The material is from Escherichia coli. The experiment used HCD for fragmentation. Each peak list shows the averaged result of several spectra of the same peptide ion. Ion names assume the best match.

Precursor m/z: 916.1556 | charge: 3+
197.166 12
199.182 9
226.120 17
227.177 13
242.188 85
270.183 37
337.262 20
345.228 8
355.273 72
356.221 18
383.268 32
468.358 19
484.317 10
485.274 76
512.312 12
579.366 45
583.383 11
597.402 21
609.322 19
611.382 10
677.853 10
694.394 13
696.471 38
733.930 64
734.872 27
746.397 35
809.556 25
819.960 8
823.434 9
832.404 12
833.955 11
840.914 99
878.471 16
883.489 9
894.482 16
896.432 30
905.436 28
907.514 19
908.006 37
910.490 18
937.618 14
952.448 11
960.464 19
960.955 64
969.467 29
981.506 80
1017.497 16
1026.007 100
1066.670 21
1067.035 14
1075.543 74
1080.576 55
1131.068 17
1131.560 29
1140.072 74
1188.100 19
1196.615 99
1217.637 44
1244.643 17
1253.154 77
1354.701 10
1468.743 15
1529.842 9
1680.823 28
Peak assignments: IL-CO internal (199.182), IL internal (227.177), b2+ (242.188), b3-H2O+ (337.262), b3+ (355.273), ILE internal (356.221), b4+ (468.358), KILE internal (484.317), y4+ (579.366), b5+ (597.402), y10++ (609.322), y11++ (677.853), y5+ (694.394), b6+ (696.471), y12++ (734.872), b7+ (809.556), y6+ (823.434), y14-NH3++ (832.404), b14++ (833.955), y14++ (840.914), y22+++ (878.471), b15++ (883.489), y7+ (894.482), y15-H2O++ (896.432), y15++ (905.436), parent-NH3+++ (910.490), b8+ (937.618), y16-H2O++ (960.464), y16-NH3++ (960.955), y16++ (969.467), y8+ (981.506), y17-NH3++ (1017.497), y17++ (1026.007), y18-NH3++ (1067.035), y18++ (1075.543), y9+ (1080.576), y19-H2O++ (1131.068), y19-NH3++ (1131.560), y19++ (1140.072), y20-NH3++ (1188.100), y20++ (1196.615), y10+ (1217.637), y21-NH3++ (1244.643), y21++ (1253.154), y11+ (1354.701), y12+ (1468.743), b13+ (1529.842), y14+ (1680.823)
Rank 1: LKILEVLQEPDNHHVSAEDLYKR
Certainty: confident
Mods: none | Molecular formula: C122H196N34O38 | Calculated monoisotopic mass: 2745.4450 Da | Matched intensity: 80% | Bonds covered: 18 of 22